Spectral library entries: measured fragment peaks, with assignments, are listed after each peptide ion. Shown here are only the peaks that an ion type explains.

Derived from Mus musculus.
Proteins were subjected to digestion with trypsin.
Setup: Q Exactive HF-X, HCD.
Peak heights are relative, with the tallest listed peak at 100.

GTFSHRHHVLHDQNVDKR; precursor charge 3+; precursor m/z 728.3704
175.119 22 y1
303.214 100 y2
480.731 13 b8 2+
506.253 11 y8 2+
530.266 14 b9 2+
562.790 8 y9 2+
586.807 12 b10 2+
655.339 9 b11 2+
680.857 6 y11 2+
686.336 5 b6
722.369 13 precursor-H2O 3+
722.697 25 precursor-NH3 3+
759.408 13 y6
823.396 11 b7
874.436 15 y7
931.943 4 b16-H2O 2+
932.440 10 b16-NH3 2+
940.950 62 b16 2+
960.456 9 b8
1004.992 5 b17 2+
1011.506 20 y8
1031.527 6 a9
1059.524 13 b9
1124.582 15 y9
1172.609 9 b10
Match probability: 99%

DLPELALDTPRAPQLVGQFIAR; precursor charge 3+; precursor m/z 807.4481
175.119 7 y1
199.108 24 internal-TP
201.123 31 a2
226.119 8 internal-PQ
227.102 61 internal-PE
229.118 6 b2
340.186 34 internal-LPE
411.223 19 internal-PELA
455.212 11 b4
568.295 7 b5
639.334 15 b6
691.390 13 y6
726.924 23 y13 2+
731.413 20 y20 3+
777.448 63 y14 2+
790.465 6 y7
834.962 59 y15 2+
891.506 73 y16 2+
927.023 100 y17 2+
983.566 74 y18 2+
1039.577 7 y19-NH3 2+
1048.084 31 y19 2+
1096.617 46 y20 2+
Match probability: 99%

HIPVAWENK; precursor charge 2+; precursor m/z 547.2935
84.045 8 immonium E-H2O
84.081 16 immonium K-NH3
86.097 19 immonium L/I
102.055 8 immonium E
110.072 30 immonium H
129.102 31 y1-H2O
130.087 6 y1-NH3
147.113 10 y1
223.155 100 a2
251.150 46 b2
261.156 7 y2
268.165 8 internal-PVA
454.243 5 internal-PVAW
576.278 5 y4
583.289 9 internal-PVAWE
647.315 7 y5
843.435 25 y7
Match probability: 99%